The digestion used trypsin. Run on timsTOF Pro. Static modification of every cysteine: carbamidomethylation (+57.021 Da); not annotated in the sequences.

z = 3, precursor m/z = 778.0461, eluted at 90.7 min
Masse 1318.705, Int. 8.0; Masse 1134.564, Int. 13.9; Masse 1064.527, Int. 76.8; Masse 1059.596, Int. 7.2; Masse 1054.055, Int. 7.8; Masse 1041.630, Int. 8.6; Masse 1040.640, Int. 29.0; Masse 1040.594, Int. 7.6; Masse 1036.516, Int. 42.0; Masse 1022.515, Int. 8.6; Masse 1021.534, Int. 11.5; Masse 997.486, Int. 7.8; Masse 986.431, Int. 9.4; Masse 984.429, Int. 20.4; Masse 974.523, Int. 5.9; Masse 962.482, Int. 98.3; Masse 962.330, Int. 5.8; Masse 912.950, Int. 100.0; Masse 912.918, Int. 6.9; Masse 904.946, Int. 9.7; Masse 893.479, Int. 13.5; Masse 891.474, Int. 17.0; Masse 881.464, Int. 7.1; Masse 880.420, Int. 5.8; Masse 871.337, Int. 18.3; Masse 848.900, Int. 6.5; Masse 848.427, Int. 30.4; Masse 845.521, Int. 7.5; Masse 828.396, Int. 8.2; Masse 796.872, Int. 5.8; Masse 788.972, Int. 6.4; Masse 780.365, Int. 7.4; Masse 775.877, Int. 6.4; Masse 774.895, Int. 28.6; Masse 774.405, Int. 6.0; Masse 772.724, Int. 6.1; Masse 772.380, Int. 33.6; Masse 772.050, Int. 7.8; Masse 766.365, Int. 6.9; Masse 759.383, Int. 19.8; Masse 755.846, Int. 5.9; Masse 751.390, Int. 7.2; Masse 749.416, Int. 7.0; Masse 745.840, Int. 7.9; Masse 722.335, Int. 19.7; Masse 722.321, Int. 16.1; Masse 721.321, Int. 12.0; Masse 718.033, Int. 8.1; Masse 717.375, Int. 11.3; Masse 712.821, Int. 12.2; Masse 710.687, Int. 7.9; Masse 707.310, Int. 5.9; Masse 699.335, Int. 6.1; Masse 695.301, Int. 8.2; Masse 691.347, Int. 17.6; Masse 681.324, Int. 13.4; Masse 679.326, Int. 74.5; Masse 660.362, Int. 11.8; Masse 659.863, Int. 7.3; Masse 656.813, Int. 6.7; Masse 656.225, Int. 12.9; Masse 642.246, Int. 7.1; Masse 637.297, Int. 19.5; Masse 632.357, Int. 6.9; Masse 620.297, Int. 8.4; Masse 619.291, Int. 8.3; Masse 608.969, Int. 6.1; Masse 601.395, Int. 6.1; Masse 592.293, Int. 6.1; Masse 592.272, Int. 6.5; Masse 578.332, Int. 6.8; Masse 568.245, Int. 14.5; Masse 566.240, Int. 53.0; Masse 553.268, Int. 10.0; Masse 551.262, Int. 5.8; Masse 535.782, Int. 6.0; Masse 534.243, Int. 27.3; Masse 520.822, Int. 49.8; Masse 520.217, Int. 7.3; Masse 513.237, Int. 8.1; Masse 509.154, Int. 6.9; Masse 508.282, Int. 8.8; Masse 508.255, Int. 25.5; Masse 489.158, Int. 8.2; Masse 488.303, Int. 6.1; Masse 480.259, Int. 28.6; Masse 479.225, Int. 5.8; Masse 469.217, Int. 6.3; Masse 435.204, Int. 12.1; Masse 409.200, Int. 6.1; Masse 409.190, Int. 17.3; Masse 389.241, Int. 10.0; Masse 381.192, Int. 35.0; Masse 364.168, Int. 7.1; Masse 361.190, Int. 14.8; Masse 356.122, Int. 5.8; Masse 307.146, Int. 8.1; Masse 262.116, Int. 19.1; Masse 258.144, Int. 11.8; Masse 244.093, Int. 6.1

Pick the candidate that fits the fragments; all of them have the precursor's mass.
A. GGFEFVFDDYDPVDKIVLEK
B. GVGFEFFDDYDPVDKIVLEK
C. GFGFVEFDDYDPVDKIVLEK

C = GFGFVEFDDYDPVDKIVLEK.

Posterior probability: 90%
Explained peaks: 389.241 = y3, 488.303 = y4, 601.395 = y5, 1040.640 = y9, 520.822 = y9^2, 578.332 = y10^2, 1318.705 = y11, 659.863 = y11^2, 717.375 = y12^2, 774.895 = y13^2, 848.427 = y14^2, 912.950 = y15^2, 962.482 = y16^2, 1064.527 = y18^2, 262.116 = b3, 409.190 = b4, 508.255 = b5, 637.297 = b6, 258.144 = y2-H2O, 619.291 = b6-H2O, 766.365 = b7-H2O, 381.192 = a4, 480.259 = a5, 772.050 = p-H2O^3, 772.380 = p-NH3^3, 509.154 = DDYD internal
Probable co-eluting peptide: MMIHNEDLTLNELVLMMER/3 at m/z 778.04, with 435.204 = y3, 566.240 = y4, 679.326 = y5, 871.337 = b7, 891.474 = y7, 984.429 = b8, 1134.564 = y9